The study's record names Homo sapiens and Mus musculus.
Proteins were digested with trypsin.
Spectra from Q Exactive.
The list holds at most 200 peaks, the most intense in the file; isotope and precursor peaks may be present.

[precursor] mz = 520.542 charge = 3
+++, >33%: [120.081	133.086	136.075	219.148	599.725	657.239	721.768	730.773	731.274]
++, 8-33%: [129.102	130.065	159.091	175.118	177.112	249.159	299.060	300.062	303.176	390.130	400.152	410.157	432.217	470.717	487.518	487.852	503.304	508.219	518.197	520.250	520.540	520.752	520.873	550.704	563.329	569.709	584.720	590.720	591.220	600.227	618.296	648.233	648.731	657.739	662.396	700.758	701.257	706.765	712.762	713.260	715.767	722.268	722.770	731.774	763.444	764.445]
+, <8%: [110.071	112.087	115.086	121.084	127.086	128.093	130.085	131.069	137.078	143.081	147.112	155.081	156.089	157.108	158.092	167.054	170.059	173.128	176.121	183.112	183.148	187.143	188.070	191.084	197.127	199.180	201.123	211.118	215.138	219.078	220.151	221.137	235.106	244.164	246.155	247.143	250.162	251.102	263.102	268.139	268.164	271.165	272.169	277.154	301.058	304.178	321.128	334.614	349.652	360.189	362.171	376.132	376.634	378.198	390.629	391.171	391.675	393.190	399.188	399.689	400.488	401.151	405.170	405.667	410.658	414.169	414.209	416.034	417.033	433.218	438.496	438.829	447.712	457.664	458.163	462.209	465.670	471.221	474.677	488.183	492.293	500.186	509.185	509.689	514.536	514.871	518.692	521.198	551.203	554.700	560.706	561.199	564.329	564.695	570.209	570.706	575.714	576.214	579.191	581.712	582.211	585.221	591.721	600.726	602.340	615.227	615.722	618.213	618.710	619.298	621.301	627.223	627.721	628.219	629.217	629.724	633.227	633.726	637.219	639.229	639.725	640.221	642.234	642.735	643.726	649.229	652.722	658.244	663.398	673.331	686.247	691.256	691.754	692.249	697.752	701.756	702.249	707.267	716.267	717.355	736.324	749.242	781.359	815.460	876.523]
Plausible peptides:
1) VFDYSEYWEGAR with a calcium ion in place of two protons (+37.947 Da); the site is not settled, 90%
Precursor neutral mass: 1558.604 Da
Marked peaks:
- 175.12: y1
- 246.16: y2
- 303.18: y3
- 432.22: y4
- 618.30: y5
- 781.36: y6
- 474.68: y7²⁺
- 518.20: y8²⁺
- 599.73: y9²⁺
- 400.15: y9³⁺
- 657.24: y10²⁺
- 438.50: y10³⁺
- 730.77: y11²⁺
- 487.52: y11³⁺
- 247.14: b2
- 362.17: b3
- 157.11: y1-H2O
- 158.09: y1-NH3
- 414.21: y4-H2O
- 465.67: y7-H2O²⁺
- 509.19: y8-H2O²⁺
- 590.72: y9-H2O²⁺
- 648.23: y10-H2O²⁺
- 721.77: y11-H2O²⁺
- 219.15: a2
- 514.54: p-H2O³⁺
- 520.54: p³⁺
- 235.11: FD-CO internal
- 251.10: YS internal
- 263.10: FD internal
- 112.09: Imm-R-NH3
- 120.08: Imm-F
- 136.08: Imm-Y
- 159.09: Imm-W
- 121.08: Imm-F 13C
- 137.08: Imm-Y 13C
- 176.12: y1 13C
- 220.15: a2 13C
- 304.18: y3 13C
- 400.49: y9³⁺ 13C
- 433.22: y4 13C
- 438.83: y10³⁺ 13C
- 487.85: y11³⁺ 13C
- 488.18: y11³⁺ 13C2
- 509.69: y8-H2O²⁺ 13C
- 514.87: p-H2O³⁺ 13C
- 520.87: p³⁺ 13C
- 591.22: y9-H2O²⁺ 13C
- 591.72: y9-H2O²⁺ 13C2
- 600.23: y9²⁺ 13C
- 600.73: y9²⁺ 13C2
- 619.30: y5 13C
- 648.73: y10-H2O²⁺ 13C
- 649.23: y10-H2O²⁺ 13C2
- 657.74: y10²⁺ 13C
- 658.24: y10²⁺ 13C2
- 722.27: y11-H2O²⁺ 13C
- 722.77: y11-H2O²⁺ 13C2
- 731.27: y11²⁺ 13C
- 731.77: y11²⁺ 13C2